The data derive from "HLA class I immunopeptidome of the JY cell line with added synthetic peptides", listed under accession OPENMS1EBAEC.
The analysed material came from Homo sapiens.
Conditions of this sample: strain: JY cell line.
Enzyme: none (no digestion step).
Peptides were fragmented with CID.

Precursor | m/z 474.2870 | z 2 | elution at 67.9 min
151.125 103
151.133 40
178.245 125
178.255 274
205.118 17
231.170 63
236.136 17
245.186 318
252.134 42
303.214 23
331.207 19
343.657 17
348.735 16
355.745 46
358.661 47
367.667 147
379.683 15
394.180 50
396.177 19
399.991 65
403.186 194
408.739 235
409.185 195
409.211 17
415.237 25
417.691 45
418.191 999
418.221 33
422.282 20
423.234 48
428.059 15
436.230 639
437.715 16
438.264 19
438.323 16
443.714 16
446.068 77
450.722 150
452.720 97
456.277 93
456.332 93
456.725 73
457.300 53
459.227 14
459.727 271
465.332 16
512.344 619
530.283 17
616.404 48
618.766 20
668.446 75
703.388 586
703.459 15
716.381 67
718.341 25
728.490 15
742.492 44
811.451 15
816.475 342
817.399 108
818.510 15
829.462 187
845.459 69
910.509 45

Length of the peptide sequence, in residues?
It contains 9 residues.

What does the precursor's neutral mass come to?
By the relation M = (m/z − 1.00728) × 2, M is 946.559 Da.

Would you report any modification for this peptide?
Yes, it has cyclisation to pyroglutamate on the N-terminus.

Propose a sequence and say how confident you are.
(-17.03)-QPARPGLLL [0.95]

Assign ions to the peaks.
245.186 = y2, 252.134 = a3, 408.739 = b8++, 418.221 = b4-H2O, 436.230 = b4, 512.344 = y5, 668.446 = y6, 703.388 = b7, 816.475 = b8